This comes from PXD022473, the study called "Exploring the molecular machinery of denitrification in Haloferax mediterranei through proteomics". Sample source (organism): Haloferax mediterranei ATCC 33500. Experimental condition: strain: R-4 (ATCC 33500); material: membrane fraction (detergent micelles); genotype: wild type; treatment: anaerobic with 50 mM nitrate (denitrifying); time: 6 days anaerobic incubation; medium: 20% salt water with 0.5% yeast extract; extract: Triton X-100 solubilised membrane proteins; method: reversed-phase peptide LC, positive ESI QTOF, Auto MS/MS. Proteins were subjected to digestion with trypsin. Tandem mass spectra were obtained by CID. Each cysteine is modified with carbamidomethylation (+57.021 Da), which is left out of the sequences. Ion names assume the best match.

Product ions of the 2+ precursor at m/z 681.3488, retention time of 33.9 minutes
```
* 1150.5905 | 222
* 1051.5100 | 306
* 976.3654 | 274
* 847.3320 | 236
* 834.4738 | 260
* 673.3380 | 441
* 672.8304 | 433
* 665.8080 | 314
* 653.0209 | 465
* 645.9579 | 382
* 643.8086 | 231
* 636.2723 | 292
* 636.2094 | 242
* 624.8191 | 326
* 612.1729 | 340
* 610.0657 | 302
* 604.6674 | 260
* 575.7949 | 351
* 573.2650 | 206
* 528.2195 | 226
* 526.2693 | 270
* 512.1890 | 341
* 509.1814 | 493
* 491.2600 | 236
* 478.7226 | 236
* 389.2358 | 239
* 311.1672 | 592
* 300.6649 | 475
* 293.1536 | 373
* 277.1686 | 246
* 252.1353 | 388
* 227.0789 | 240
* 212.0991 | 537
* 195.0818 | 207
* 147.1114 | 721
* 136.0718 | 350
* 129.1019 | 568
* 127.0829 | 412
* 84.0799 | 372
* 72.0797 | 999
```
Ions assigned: 72.0797: imm. V, 84.0799: imm. K-NH3, 129.1019: y1-H2O+, 136.0718: imm. Y, 147.1114: y1+, 212.0991: b2+, 293.1536: b3-H2O+, 311.1672: b3+, 389.2358: y3+, 478.7226: b9-NH3++, 526.2693: y9++, 528.2195: b5+, 575.7949: y10++, 672.8304: p-NH3++, 673.3380: p-NH3++ M+1, 834.4738: y7+, 1051.5100: y9+, 1150.5905: y10+
Rank 1: NPVGCGPYKLEK
ID confidence: 90%
Modified residues: only the fixed ones; Molecular formula: C60H96N16O18S; Monoisotopic mass: 1360.6809 Da; Mass error: +1.6 ppm; Share of listed intensity explained: 52%; Bonds covered: 5 of 11; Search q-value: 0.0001; Protein: ABC transporter substrate-binding protein (dppA, I3R0P6); Organism: Haloferax mediterranei; Residues the ladder does not order: N1-P2, G4-C5, G6-K9, L10-E11